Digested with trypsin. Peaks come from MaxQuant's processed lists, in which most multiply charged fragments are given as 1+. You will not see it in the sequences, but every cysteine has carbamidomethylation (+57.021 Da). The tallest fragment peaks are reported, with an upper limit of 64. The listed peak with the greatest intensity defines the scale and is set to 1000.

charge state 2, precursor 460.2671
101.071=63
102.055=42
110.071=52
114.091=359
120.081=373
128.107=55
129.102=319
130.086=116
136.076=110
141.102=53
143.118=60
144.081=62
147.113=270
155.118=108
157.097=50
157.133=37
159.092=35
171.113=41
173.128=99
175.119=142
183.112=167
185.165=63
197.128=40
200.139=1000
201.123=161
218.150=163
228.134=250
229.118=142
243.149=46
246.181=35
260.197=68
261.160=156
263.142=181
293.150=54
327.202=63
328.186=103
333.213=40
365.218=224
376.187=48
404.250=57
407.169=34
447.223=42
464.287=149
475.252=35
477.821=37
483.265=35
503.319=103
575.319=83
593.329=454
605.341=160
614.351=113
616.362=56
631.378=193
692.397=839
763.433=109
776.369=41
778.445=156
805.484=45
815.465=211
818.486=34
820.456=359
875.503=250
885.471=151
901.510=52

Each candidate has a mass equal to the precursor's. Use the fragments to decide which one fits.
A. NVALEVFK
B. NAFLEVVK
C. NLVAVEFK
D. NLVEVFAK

Candidate D. Counting the matched b and y ions gives 2 for A, 3 for B, 6 for C and 9 for D.

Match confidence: 99%
What each peak is:
200.14 → a2
692.40 → y6
593.33 → y5
120.08 → imm. F
129.10 → y1-18
147.11 → y1
228.13 → b2
365.22 → y3
218.15 → y2
201.12 → y2-17
464.29 → y4
229.12 → VE internal
130.09 → y1-17
328.19 → VEV internal
575.32 → y5-18
327.20 → b3
376.19 → EVF internal
805.48 → y7
447.22 → EVFA internal
102.06 → imm. E
475.25 → VEVF internal